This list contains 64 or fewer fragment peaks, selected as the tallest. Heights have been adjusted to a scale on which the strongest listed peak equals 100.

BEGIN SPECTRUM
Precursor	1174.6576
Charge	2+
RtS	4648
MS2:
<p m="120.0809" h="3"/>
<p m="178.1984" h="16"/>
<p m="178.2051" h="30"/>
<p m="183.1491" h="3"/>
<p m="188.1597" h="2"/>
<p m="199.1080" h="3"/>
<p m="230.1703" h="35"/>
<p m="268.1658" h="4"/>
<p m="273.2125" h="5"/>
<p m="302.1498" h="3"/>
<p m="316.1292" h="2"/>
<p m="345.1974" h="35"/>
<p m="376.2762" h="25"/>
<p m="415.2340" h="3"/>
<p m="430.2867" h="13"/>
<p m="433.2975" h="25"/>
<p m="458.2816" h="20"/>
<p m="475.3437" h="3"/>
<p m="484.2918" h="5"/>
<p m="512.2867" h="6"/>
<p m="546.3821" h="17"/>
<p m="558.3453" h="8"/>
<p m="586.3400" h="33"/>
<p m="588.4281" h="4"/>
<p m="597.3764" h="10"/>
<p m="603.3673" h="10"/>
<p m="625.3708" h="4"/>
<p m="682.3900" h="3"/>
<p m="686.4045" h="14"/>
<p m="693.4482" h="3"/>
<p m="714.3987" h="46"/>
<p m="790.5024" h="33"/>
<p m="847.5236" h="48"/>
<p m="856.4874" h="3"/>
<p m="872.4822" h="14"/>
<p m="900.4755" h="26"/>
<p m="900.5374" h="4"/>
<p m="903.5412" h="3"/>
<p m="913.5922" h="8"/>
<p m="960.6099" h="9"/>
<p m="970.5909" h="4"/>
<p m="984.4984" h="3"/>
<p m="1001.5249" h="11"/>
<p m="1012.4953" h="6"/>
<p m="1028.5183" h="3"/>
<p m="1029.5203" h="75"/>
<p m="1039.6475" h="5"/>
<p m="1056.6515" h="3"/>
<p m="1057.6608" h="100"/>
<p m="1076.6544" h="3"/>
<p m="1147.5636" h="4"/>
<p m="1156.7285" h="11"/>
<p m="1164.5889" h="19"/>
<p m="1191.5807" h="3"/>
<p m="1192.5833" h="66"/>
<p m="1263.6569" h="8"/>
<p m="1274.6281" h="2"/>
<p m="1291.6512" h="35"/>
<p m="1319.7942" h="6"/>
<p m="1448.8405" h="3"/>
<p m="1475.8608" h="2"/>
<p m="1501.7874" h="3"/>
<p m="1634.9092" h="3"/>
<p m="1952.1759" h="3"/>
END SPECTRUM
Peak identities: y1 +K[+229.1629] at 376.2762, y2 +G at 433.2975, y3 +L at 546.3821, y4 +F at 693.4482, y5 +P at 790.5024, y6 +G at 847.5236, y7 +L at 960.6099, y8 +P at 1057.6608, y9 +V at 1156.7285, y10 +Y at 1319.7942, y11 +E at 1448.8405, y12 +W at 1634.9092, b1 +[+229.1629]-D at 345.1974, b2 +I at 458.2816, b3 +Q at 586.3400, b4 +Q at 714.3987, b5 +W at 900.4755, b6 +E at 1029.5203, b7 +Y at 1192.5833, b8 +V at 1291.6512, b10 +PL at 1501.7874, b6-17 at 1012.4953, b8-17 at 1274.6281, a2 at 430.2867, a3 at 558.3453, a4 at 686.4045, a5 at 872.4822, a6 at 1001.5249, a7 at 1164.5889, a8 at 1263.6569, internal-PLG at 268.1658, internal-GPF at 302.1498, internal-WE at 316.1292, internal-LGPF at 415.2340, internal-PLGPF at 512.2867, internal-PLGPFL at 625.3708, immonium F at 120.0809, whole tag at 230.1703
Peptide candidates:
* [+229.1629]-DIQQWEYVPLGPFLGK[+229.1629] | near certain
Mods: a TMT 6/10/11-plex tag on the N-terminus and a TMT 6/10/11-plex tag on K16
Elemental formula: C107[13C]8H172N22[15N]2O28
Calculated mass: 2347.2982 Da
Precursor error: +1.0 ppm
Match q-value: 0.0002
Source protein: Fumarylacetoacetase (Fah, P35505)
Order taken from the database: none

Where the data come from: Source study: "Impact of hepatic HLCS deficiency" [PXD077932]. Sampled organism(s): Mus musculus. Sample conditions: run type: fraction series; material: liver; genotype: Hlcs floxed; time: 24 h fasted; tmt mix: eGFP-injected control and iCre-injected Hlcs liver knockout; fraction: 12. Cleaved with trypsin. Instrument used: Orbitrap Fusion Lumos. Fragmentation used: HCD.